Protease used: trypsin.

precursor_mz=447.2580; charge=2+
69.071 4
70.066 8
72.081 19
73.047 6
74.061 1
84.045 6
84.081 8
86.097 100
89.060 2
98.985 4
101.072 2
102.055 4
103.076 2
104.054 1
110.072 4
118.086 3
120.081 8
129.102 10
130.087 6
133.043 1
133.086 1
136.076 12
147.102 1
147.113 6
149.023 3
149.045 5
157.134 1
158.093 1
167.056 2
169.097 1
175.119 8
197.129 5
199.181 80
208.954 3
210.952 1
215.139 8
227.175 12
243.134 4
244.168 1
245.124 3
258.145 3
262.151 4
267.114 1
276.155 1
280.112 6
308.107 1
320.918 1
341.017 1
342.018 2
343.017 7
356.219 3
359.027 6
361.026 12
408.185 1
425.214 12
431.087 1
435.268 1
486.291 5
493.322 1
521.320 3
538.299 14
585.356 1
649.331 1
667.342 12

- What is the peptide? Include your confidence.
  LIEIYSR
Posterior probability: 99%
Alternatives: none

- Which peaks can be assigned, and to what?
  84.045 imm E-H2O | 86.097 imm L/I | 102.055 imm E | 136.076 imm Y | 158.093 y(1)-NH3 | 175.119 y(1) | 199.181 a(2) | 215.139 IE-CO internal | 227.175 b(2) | 243.134 IE internal | 245.124 y(2)-NH3 | 262.151 y(2) | 356.219 b(3) | 408.185 y(3)-NH3 | 425.214 y(3) | 538.299 y(4) | 649.331 y(5)-H2O | 667.342 y(5)